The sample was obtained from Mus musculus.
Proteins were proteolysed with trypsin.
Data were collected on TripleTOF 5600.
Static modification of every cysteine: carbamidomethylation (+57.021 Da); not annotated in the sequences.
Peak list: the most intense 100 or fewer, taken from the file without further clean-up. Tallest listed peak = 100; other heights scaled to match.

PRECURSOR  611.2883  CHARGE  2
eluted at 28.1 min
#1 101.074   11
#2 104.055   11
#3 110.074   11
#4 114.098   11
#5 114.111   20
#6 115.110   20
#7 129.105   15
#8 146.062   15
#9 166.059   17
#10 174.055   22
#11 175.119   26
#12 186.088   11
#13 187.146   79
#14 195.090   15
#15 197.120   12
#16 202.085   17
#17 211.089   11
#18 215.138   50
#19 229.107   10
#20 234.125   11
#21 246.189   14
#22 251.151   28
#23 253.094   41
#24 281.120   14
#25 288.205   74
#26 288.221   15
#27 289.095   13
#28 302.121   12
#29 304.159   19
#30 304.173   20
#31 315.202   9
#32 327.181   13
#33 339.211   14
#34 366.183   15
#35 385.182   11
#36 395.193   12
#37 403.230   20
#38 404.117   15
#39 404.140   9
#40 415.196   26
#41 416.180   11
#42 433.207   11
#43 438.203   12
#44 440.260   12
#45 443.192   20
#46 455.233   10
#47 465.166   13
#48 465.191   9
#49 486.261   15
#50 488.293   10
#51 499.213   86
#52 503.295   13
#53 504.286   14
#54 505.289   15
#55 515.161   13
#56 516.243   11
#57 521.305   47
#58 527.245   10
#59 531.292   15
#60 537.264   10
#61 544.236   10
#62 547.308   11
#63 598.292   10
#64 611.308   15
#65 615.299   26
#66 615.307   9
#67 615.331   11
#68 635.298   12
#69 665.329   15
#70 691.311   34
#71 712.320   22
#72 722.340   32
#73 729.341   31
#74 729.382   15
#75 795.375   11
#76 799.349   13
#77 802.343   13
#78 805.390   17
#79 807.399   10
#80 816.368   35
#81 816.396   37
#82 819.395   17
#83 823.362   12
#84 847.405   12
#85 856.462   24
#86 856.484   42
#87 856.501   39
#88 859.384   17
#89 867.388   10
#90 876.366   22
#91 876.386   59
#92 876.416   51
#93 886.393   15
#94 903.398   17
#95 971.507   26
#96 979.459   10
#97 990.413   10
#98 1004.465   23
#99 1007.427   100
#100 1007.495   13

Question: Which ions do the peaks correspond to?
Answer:
| m/z | ion |
|---|---|
| 175.12 | y1 +R |
| 288.21 | y2 +L |
| 403.23 | y3 +D |
| 531.29 | y4 +Q |
| 691.31 | y5 +C |
| 876.39 | y7 +GQ |
| 1007.43 | y8 +M |
| 215.14 | b2 +TL |
| 802.34 | y6-17 |
| 859.38 | y7-17 |
| 990.41 | y8-17 |
| 385.18 | b4-18 |
| 187.15 | a2 |
| 104.06 | imm M |

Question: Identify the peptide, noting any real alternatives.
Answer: TLMGQCQDLR [0.99]

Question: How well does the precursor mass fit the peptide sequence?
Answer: Compared with the calculated m/z (611.2894), the error amounts to -1.7 ppm.